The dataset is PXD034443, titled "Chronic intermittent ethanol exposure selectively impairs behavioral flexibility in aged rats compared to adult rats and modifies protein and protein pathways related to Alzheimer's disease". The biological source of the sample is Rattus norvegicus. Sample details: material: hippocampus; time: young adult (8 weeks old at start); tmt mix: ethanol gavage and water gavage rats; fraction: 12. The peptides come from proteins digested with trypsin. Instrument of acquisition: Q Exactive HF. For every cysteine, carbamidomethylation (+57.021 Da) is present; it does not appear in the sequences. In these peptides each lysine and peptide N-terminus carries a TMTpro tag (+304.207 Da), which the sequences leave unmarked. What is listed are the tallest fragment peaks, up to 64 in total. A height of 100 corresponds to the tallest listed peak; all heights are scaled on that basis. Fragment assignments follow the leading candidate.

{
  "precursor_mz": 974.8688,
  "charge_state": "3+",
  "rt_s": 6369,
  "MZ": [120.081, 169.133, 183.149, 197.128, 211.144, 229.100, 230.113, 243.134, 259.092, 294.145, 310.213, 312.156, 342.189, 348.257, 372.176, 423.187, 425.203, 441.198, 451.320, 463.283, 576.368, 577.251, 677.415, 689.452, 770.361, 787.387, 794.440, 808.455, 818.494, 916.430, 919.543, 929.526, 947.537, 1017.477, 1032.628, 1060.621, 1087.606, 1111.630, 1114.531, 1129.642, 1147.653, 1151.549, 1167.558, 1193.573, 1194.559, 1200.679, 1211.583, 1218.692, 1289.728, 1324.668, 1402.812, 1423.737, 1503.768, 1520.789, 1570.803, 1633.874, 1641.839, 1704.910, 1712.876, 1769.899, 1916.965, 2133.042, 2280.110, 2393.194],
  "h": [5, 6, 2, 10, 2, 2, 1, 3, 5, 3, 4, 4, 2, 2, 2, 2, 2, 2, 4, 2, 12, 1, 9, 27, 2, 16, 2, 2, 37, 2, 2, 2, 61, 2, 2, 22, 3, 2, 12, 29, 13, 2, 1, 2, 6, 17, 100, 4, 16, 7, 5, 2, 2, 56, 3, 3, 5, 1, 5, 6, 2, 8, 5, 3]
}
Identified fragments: 577.25 -> y5, 787.39 -> y7 +PL, 916.43 -> y8 +E, 1017.48 -> y9 +T, 1114.53 -> y10 +P, 1211.58 -> y11 +P, 1324.67 -> y12 +L, 1423.74 -> y13 +V, 1520.79 -> y14 +P, 1633.87 -> y15 +L, 1704.91 -> y16 +A, 463.28 -> b2 +AS, 576.37 -> b3 +I, 689.45 -> b4 +L, 818.49 -> b5 +E, 947.54 -> b6 +E, 1060.62 -> b7 +I, 1147.65 -> b8 +S, 1218.69 -> b9 +A, 1289.73 -> b10 +A, 1402.81 -> b11 +L, 770.36 -> y7-NH3, 1193.57 -> y11-H2O, 1194.56 -> y11-NH3, 1503.77 -> y14-NH3, 929.53 -> b6-H2O, 1129.64 -> b8-H2O, 1200.68 -> b9-H2O, 348.26 -> a1, 919.54 -> a6, 1032.63 -> a7, 169.13 -> internal-PV-CO, 183.15 -> internal-LP-CO, 197.13 -> internal-PV, 211.14 -> internal-LP, 230.11 -> internal-SAA, 243.13 -> internal-LE, 259.09 -> internal-EE, 310.21 -> internal-LPV, 372.18 -> internal-LEE, 425.20 -> internal-PPTE
Assignment: ASILEEISAALPVLPPTEPLGGCQR
Conf.: 0.99
Mods: only the fixed ones | Chemical formula: C123[13C]7H217N31[15N]2O40S | Theoretical neutral mass: 2921.5857 Da | Precursor error: -0.4 ppm | Intensity explained: 87% | Source protein: Myosin phosphatase Rho interacting protein (Mprip, A0A0G2JUR5) | Location: 1791-1815 | Protein's organism: Rattus norvegicus | Order taken from the database: A1-S2, P19-L20, G21-R25